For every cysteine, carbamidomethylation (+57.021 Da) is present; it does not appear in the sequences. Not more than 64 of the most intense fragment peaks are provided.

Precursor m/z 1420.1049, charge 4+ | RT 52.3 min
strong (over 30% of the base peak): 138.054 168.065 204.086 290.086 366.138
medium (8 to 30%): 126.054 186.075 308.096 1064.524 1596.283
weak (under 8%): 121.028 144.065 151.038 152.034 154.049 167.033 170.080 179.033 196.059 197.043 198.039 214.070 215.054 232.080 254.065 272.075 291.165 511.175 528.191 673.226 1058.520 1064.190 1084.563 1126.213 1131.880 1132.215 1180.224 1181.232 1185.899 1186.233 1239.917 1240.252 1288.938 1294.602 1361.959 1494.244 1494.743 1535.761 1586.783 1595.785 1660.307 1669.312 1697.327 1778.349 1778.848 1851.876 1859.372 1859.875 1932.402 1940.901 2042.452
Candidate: no peptide assigned

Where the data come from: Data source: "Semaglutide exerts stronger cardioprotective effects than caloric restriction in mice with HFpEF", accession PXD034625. The origin of the sample is Mus musculus. Sample details: material: blood plasma. The enzyme used for digestion was trypsin. Precursors were fragmented using HCD.